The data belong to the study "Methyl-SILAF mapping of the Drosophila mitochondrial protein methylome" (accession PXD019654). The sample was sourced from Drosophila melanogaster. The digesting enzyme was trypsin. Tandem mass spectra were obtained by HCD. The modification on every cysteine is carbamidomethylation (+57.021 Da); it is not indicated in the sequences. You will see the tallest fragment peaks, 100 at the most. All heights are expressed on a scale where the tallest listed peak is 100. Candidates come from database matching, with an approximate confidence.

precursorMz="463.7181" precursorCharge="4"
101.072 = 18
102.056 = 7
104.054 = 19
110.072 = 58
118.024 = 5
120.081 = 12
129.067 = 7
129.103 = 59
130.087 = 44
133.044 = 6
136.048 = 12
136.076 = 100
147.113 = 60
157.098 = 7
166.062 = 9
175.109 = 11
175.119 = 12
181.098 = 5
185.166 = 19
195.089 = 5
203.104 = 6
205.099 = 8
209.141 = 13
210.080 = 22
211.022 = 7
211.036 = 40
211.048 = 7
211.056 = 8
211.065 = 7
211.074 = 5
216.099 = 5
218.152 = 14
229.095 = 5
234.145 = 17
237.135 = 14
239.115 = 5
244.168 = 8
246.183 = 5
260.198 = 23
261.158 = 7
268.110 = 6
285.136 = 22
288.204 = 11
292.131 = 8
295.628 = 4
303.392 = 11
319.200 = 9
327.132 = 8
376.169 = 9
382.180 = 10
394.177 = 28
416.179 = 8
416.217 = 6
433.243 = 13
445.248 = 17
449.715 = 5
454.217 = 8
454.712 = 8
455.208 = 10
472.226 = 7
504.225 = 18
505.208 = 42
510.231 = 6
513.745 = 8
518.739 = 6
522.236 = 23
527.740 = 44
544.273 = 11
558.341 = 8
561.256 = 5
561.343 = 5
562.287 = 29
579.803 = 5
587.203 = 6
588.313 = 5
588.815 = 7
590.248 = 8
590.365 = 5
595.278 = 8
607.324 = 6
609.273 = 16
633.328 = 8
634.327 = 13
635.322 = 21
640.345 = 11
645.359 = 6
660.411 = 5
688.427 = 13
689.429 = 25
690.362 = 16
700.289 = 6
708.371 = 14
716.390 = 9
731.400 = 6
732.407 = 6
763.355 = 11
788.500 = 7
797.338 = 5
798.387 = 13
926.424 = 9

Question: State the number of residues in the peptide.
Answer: The peptide has 15 residues.

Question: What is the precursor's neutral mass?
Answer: 1850.843 Da, calculated as (m/z − 1.00728) × 4.

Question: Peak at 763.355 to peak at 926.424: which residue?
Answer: Observed difference: 163.069. Matching residue: tyrosine (Y). Residue mass: 163.063.

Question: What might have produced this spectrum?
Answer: TTTHGQHYQYLQCSK (very strong)

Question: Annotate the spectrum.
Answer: 101.072 imm. Q; 110.072 imm. H; 129.103 y_1-H2O; 130.087 y_1-NH3; 133.044 imm. C(cam); 136.076 imm. Y; 147.113 y_1; 175.109 a_2; 195.089 internal-HG; 203.104 b_2; 234.145 y_2; 239.115 internal-TH; 292.131 internal-YQ; 376.169 y_3-H2O; 382.180 b_7++; 394.177 y_3; 454.712 b_8-H2O++; 455.208 y_7-NH3++; 504.225 y_4-H2O; 505.208 y_4-NH3; 518.739 b_9-H2O++; 522.236 y_4; 527.740 b_9++; 609.273 b_10++; 635.322 y_5; 763.355 b_7; 798.387 y_6; 926.424 b_8

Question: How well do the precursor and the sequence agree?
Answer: Since the calculated m/z is 463.7165, the error works out to +3.4 ppm.

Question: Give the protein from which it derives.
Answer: SD01848p (CPT2, Q8MQY1), residues 50 to 64.

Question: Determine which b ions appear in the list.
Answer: b2, b7, b8, b9 and b10.

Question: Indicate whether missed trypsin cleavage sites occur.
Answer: Count: 0.